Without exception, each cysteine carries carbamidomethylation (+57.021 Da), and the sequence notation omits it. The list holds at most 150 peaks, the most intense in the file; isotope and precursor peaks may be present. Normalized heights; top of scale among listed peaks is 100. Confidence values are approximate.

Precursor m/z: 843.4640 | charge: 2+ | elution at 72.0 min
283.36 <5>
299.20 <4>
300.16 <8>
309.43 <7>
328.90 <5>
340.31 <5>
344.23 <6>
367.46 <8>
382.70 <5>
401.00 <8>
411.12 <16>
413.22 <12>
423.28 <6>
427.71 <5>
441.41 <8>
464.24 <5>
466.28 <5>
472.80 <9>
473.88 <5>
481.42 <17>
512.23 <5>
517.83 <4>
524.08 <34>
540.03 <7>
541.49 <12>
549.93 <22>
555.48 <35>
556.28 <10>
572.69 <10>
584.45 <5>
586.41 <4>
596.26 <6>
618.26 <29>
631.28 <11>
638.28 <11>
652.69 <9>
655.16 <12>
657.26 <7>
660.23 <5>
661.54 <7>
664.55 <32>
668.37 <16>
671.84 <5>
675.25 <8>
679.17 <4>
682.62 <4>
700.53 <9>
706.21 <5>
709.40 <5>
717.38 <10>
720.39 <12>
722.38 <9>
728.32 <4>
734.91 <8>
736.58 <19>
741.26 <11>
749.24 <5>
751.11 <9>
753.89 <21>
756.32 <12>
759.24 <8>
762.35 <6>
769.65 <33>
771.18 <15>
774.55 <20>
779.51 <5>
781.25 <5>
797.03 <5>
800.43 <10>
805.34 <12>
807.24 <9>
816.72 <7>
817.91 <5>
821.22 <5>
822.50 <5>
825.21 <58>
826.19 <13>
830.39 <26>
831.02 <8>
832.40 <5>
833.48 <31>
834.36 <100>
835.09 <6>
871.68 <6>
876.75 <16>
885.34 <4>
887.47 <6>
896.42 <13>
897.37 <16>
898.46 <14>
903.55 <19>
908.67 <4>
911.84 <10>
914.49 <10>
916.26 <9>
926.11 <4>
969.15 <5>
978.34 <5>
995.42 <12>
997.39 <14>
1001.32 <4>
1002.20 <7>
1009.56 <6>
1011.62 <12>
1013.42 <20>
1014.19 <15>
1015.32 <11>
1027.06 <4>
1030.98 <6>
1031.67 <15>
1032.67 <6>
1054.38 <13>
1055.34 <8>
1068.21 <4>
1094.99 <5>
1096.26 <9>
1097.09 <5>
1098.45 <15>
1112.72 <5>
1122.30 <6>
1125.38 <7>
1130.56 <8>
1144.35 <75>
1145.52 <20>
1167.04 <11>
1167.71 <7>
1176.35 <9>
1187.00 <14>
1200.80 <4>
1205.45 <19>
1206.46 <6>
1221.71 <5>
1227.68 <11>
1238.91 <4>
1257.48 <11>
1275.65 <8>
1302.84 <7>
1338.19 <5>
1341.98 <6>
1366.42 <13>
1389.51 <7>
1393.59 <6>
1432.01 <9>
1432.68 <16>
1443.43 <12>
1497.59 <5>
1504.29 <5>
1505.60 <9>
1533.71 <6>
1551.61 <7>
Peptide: ELDAIIQEGVHNITK(+6)
Confidence: 99%
Molecular formula: C67[13C]6H122N20O25; Calculated monoisotopic mass: 1684.9091 Da; Intensity explained: 29%; Cleavages seen: 12 of 14; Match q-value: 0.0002; Order not fixed by the main ion series: E1-L2, N12-I13
Fragment annotation: 834.36 p-H2O++, 1144.35 y10, 524.08 b5-H2O, 664.55 y12++, 618.26 y5, 774.55 y7, 1145.52 y10 13C, 903.55 y8, 1205.45 b11, 481.42 y4, 411.12 b4-H2O, 1432.68 b13, 1031.67 y9, 655.16 b6, 1257.48 y11, 717.38 y6, 722.38 y13++, 401.00 a4, 1533.71 b14, 1032.67 y9 13C, 1206.46 b11 13C, 464.24 y4-NH3, 885.34 y8-H2O

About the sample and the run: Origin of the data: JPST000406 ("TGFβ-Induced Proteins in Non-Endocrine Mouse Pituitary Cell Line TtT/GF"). Organism of origin: Mus musculus. The peptides result from digestion with trypsin. Spectra from LTQ Orbitrap. MS2 resolution: low (0.5 m/z tolerance).